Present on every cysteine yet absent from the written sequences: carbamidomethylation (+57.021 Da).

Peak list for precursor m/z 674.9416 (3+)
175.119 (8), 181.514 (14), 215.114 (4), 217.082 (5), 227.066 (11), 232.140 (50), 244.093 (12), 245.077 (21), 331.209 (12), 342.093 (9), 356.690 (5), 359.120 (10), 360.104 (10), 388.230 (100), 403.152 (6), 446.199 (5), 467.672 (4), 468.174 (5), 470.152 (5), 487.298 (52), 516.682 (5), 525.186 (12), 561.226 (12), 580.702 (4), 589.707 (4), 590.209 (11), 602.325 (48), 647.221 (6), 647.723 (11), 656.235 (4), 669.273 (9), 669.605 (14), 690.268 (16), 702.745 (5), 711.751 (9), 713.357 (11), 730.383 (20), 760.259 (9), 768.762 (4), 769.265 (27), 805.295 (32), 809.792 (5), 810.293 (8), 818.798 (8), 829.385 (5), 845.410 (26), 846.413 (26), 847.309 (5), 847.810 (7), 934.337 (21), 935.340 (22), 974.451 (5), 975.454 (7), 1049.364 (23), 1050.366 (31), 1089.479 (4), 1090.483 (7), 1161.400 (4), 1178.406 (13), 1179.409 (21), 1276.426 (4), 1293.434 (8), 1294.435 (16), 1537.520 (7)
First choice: SSRDDEDEDEDQDVGVGR (prob. 0.99)
Molecular formula: C76H119N25O40
Bonds covered: 14 of 17
Taxon: Chlamydomonas reinhardtii
Neutral mass: 2021.803 Da
Stretches of unproven order: S1-D4
Labelled peaks: 175.12 (y1) | 215.11 (y2-NH3) | 217.08 (internal-DE-CO) | 227.07 (internal-DE-H2O) | 232.14 (y2) | 244.09 (internal-DQ) | 245.08 (internal-DE) | 331.21 (y3) | 342.09 (internal-DDE-H2O) | 356.69 (y7-H2O(2+)) | 359.12 (internal-DQD) | 360.10 (internal-DDE) | 388.23 (y4) | 403.15 (b7(2+)) | 446.20 (b4) | 467.67 (b8(2+)) | 487.30 (y5) | 525.19 (b9(2+)) | 561.23 (b5) | 580.70 (b10-H2O(2+)) | 589.71 (b10(2+)) | 602.33 (y6) | 647.22 (b11(2+)) | 669.27 (p-NH3(3+)) | 669.61 (p-NH3(3+) isotope) | 690.27 (b6) | 713.36 (y7-NH3) | 730.38 (y7) | 768.76 (b13(2+)) | 805.30 (b7) | 809.79 (b14-NH3(2+)) | 810.29 (b14-NH3(2+) isotope) | 845.41 (y8) | 846.41 (y8 isotope) | 934.34 (b8) | 935.34 (b8 isotope) | 974.45 (y9) | 1049.36 (b9) | 1089.48 (y10) | 1178.41 (b10) | 1293.43 (b11)

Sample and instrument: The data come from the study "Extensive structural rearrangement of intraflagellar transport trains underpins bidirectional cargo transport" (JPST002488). The analysed material came from Chlamydomonas reinhardtii. Sample conditions: strain: CC-4422 (dhc1b-3, mt+); genotype: dhc1b-3 temperature-sensitive dynein-2 heavy chain mutant; material: cilia; treatment: 34 °C for 10 hours, in situ DSSO cross-linking; medium: Tris-acetate-phosphate (TAP); extract: DSSO cross-linked peptides, size exclusion chromatography fraction; fraction: SEC B12. Digestion enzyme: trypsin. Run on Orbitrap Eclipse.